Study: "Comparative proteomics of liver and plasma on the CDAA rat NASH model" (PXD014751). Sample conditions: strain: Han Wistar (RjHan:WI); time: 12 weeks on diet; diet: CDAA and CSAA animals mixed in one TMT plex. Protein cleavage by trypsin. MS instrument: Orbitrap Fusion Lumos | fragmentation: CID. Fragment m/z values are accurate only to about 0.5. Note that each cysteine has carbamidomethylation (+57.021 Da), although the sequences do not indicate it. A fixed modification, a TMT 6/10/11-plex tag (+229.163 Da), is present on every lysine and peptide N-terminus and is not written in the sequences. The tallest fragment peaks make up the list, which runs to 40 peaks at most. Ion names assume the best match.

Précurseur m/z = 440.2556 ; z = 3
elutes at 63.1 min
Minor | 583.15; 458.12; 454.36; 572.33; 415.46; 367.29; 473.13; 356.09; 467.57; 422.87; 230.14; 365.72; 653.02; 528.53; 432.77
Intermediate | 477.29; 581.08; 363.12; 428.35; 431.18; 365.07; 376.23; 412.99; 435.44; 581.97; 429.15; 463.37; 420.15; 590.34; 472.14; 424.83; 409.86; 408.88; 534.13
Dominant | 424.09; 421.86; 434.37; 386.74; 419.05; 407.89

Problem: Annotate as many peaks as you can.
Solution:
y1 +K: 376.23
y2 +T: 477.29
y3 +L: 590.34
b1 +H: 367.29
b4++ +M[Oxidation]TN: 365.07
b5++ +L: 421.86
y3-H2O: 572.33
precursor-H2O+++: 434.37

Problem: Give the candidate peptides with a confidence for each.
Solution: HM[Oxidation]TNLTK (95%)

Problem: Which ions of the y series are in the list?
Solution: y1, y2 and y3.

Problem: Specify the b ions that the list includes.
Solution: b1, b4 and b5.

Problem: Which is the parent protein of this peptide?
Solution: Solute carrier organic anion transporter family member 1B2 (Slco1b2, Q9QZX8), residues 304 to 310.